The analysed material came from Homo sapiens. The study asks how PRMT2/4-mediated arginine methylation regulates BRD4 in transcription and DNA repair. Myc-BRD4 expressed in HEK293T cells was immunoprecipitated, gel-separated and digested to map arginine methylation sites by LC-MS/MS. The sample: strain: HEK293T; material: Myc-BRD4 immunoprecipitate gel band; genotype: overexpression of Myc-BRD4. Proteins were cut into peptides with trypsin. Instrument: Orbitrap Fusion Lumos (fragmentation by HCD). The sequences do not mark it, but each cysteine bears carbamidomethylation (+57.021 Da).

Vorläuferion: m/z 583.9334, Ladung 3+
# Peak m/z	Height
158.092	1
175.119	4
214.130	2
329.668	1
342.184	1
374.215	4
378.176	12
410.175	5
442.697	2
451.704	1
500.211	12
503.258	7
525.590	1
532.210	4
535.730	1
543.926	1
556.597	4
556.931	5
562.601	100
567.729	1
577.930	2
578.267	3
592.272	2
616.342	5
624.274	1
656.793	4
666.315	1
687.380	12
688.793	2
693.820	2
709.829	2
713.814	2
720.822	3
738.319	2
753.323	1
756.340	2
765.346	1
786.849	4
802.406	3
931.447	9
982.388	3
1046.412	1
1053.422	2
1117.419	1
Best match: [+27.9949]-M[+15.9949]RSREDEDALEQAR, fair or M[+15.9949]RS[+27.9949]REDEDALEQAR, speculative
The peaks do not settle the modification site.
Source protein: Bromodomain-containing protein 4 (BRD4, O60885) | Position in protein: 1260-1273
Fragment assignments under the best match:
ion	m/z
parent-CH4SO+++	562.601
y6	687.380
y8	931.447
y4	503.258
y5	616.342
b6++	410.175
b8++	532.210
y3	374.215
y1	175.119
y7	802.406
parent-H2O+++ 13C	578.267
parent-H2O+++	577.930
y12++	709.829
b11++	688.793
y13+++	525.590
y11++	666.315
y1-NH3	158.092
b9-NH3	1117.419
b10++	624.274
b9++	567.729